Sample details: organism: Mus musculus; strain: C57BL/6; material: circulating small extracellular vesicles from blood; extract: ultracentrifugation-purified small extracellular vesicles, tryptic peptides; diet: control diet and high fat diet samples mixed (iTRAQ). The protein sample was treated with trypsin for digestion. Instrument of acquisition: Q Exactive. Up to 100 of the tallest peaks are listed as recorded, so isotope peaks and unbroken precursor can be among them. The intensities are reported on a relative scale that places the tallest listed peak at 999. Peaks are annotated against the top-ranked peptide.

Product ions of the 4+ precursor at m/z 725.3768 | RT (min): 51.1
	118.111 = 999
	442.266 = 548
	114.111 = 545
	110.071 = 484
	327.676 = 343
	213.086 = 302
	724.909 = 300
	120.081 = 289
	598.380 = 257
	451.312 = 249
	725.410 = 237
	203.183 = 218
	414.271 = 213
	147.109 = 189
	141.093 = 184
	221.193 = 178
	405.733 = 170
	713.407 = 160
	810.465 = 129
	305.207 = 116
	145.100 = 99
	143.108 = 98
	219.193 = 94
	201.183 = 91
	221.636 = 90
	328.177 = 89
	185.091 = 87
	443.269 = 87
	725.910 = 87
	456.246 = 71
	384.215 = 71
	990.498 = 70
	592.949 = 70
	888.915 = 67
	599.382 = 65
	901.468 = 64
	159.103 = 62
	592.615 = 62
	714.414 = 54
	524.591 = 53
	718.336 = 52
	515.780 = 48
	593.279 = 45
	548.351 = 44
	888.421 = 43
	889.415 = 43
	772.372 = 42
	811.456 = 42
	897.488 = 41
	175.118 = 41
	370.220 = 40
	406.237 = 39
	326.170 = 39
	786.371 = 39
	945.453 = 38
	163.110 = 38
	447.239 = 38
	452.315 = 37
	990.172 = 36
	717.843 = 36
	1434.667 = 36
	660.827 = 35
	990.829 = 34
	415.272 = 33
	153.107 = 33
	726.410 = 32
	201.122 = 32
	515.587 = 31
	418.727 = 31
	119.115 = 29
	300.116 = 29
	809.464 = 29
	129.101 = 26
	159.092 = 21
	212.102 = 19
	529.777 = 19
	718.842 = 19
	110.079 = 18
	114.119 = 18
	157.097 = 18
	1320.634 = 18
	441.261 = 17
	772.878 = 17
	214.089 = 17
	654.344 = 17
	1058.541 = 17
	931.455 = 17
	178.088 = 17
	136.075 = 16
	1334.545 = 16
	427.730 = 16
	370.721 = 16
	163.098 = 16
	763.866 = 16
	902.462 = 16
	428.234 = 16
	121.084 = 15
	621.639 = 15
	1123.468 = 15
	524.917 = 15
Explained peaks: 110.071 = Imm-H, 114.111 = reporter ion, 114.119 = reporter ion, 118.111 = reporter ion, 119.115 = reporter ion, 157.097 = internal SP-CO, 185.091 = internal SP, 201.122 = internal LS, 213.086 = internal PD, 214.089 = internal PD 13C, 221.636 = b1²⁺, 300.116 = internal SPN[+0.9840], 305.207 = tag ion, 326.170 = internal PDL, 327.676 = b3²⁺, 328.177 = b3²⁺ 13C, 384.215 = b4²⁺, 405.733 = y4²⁺, 406.237 = y4²⁺ 13C, 414.271 = a1, 415.272 = a1 13C, 418.727 = b5-H2O²⁺, 427.730 = b5²⁺, 428.234 = b5²⁺ 13C, 442.266 = b1, 443.269 = b1 13C, 447.239 = b6-H2O²⁺, 451.312 = y1, 452.315 = y1 13C, 456.246 = b6²⁺, 524.591 = b11³⁺, 529.777 = b7²⁺, 592.615 = b13³⁺, 592.949 = b13³⁺ 13C, 593.279 = b13³⁺ 13C2, 598.380 = y2, 599.382 = y2 13C, 654.344 = b3, 660.827 = b9²⁺, 713.407 = y3, 714.414 = y3 13C, 717.843 = b10²⁺, 786.371 = b11²⁺, 810.465 = y4, 888.421 = b13²⁺, 897.488 = y5, 1058.541 = b7, 1320.634 = b9, 1434.667 = b10
Likeliest peptide: [+304.2054]-HPDLSGFFDNHFGLISPN[+0.9840]FK[+304.2054] (confidence 99%)
PTMs: an iTRAQ 8-plex tag on the N-terminus, deamidation on N18 and an iTRAQ 8-plex tag on K20; Formula: C122[13C]14H196N32[15N]2O36; Share of listed intensity explained: 65%; Neutral mass: 2897.478 Da